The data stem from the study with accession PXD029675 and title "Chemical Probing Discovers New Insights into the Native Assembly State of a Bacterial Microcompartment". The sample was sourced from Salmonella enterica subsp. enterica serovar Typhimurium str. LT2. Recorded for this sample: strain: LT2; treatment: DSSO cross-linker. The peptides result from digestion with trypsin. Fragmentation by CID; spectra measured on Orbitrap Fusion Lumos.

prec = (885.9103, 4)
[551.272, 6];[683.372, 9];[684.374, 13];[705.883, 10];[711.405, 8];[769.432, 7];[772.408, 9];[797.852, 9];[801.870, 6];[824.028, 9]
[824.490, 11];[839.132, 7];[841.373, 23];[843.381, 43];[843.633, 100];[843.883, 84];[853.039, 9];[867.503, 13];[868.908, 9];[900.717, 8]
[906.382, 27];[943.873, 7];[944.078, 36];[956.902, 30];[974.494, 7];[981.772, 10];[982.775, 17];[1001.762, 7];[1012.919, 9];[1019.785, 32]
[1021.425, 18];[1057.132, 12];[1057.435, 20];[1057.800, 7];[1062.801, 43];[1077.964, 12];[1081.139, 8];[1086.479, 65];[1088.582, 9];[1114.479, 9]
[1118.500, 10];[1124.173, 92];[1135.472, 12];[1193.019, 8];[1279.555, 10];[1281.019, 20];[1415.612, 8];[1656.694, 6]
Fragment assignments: 797.85 = y(13)^2+; 841.37 = y(14)^2+; 956.90 = y(16)^2+; 1021.43 = y(17)^2+; 1077.96 = y(18)^2+; 1135.47 = y(19)^2+; 824.03 = y(21)^3+; 853.04 = y(22)^3+; 906.38 = y(23)^3+; 1415.61 = y(24)^2+; 944.08 = y(24)^3+; 981.77 = y(25)^3+; 1019.79 = y(26)^3+; 1062.80 = y(27)^3+; 1086.48 = y(28)^3+; 1124.17 = y(29)^3+; 843.38 = y(29)^4+; 711.41 = b(7); 824.49 = b(8); 1012.92 = y(17)-17^2+; 843.63 = y(29)^4+ M+1; 843.88 = y(29)^4+ M+2
Suggested sequence: AVLAENLIC(cam)SSLDLEC(cam)ASSNDQTFTHSDMRR
Match probability: 99%
Modified residues: carbamidomethylation on C9 and carbamidomethylation on C16 | Elemental formula: C144H234N44O54S3 | Calculated mass: 3539.6079 Da | Share of listed intensity explained: 73% | Bond coverage: 15 of 30 | Precursor neutral mass: 3539.612 Da | Stretches of unproven order: A1-V2, S11-L12, C16-A17, S19-R31